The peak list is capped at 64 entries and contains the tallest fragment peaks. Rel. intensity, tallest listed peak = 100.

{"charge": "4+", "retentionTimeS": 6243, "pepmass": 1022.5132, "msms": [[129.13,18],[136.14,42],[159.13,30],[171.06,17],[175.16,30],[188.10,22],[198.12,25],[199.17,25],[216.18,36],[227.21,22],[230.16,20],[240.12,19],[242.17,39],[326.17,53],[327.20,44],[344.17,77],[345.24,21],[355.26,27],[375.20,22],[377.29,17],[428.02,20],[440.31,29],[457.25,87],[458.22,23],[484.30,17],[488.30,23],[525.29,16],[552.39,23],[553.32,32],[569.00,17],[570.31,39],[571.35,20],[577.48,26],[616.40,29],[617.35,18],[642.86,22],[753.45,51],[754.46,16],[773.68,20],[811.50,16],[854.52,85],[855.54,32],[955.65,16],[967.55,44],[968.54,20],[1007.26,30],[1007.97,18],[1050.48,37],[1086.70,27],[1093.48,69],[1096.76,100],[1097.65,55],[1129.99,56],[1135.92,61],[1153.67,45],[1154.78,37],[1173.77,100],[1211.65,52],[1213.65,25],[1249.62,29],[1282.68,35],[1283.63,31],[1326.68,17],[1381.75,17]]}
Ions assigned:
m/z 175.16: y1 +R
m/z 375.20: y3 +AE
m/z 488.30: y4 +L
m/z 616.40: y5 +Q
m/z 753.45: y6 +H
m/z 377.29: y6 2+
m/z 854.52: y7 +T
m/z 428.02: y7 2+
m/z 967.55: y8 +L
m/z 484.30: y8 2+
m/z 1153.67: y9 +W
m/z 577.48: y9 2+
m/z 1282.68: y10 +E
m/z 1381.75: y11 +V
m/z 1096.76: y18 2+
m/z 1007.26: y26 3+
m/z 1050.48: y27 3+ +E
m/z 1135.92: y29 3+ +QQ
m/z 216.18: b2 +NT
m/z 344.17: b3 +Q
m/z 457.25: b4 +L
m/z 570.31: b5 +L
m/z 811.50: b7 +LQ
m/z 198.12: b2-H2O
m/z 326.17: b3-H2O
m/z 440.31: b4-NH3
m/z 552.39: b5-H2O
m/z 553.32: b5-NH3
m/z 188.10: a2 or y3 2+
m/z 136.14: imm. Y
m/z 159.13: imm. W
m/z 458.22: b4 isotope
m/z 571.35: b5 isotope
m/z 754.46: y6 isotope
m/z 855.54: y7 isotope
m/z 968.54: y8 isotope
m/z 1154.78: y9 isotope
m/z 1283.63: y10 isotope
Proposed peptide: NTQLLLQQESGTTRPIDPWGGSYYVEWLTHQLAER [99%]
Mods: none
Matched intensity: 63%
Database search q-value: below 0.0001
Source protein: Probable methylmalonyl-CoA mutase large subunit (MSMEG_3159, A0QX36)
Location: 402-436
Observed mass: 4086.024 Da
Residues whose order the peaks leave open: N1-T2, S10-D17, P18-Y24, A33-E34

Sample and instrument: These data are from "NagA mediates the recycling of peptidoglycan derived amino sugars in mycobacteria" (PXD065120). The sample is from Mycolicibacterium smegmatis. Sample conditions: material: whole cells; medium: Middlebrook 7H9; time: mid-exponential phase (OD600 0.8); genotype: nagA deletion mutant. The digestion used trypsin. MS used: Orbitrap Fusion. Fragment m/z values are accurate only to about 0.5.